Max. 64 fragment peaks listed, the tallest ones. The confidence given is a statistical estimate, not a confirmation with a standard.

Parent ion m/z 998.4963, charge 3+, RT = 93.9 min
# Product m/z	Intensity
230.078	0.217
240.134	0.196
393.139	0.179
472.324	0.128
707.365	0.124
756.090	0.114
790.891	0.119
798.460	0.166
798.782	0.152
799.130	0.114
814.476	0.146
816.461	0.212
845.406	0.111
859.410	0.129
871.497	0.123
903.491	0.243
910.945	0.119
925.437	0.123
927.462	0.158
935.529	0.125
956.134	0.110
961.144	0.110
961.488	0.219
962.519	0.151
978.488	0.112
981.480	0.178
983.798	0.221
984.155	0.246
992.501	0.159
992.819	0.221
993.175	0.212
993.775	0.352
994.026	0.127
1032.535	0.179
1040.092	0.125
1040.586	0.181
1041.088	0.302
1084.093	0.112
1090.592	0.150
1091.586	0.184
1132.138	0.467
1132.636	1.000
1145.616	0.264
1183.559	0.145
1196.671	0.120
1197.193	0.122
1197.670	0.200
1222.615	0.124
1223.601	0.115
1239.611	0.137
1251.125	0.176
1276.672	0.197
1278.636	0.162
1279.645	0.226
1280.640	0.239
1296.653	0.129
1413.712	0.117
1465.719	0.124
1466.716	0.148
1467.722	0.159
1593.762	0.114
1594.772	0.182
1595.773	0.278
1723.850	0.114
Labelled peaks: 816.461: y7; 903.491: y8; 1032.535: y9; 1145.616: y10; 1276.672: y11; 1413.712: y12; 707.365: y12++; 1239.611: y21++; 871.497: b8; 859.410: b15++; 981.480: b17++; 798.460: y7-H2O; 992.501: precursor-H2O+++; 992.819: precursor-NH3+++
Call: ITGMLLEIDNSELLHMLESPESLRSK + a potassium ion in place of a proton (+37.956 Da) (site open)
ID confidence: possible, 40%
Neutral mass: 2992.467 Da

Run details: Organism of origin: Mus musculus. Recorded for this sample: strain: NRAS-mutated mouse melanoma cells; material: cultured melanoma cells; medium: HAM F-12 with 10% fetal bovine serum; extract: anti-ARAF immunoprecipitation, on-bead tryptic digest. Cleavage enzyme: trypsin. Fragmentation by HCD; spectra measured on Q Exactive HF-X.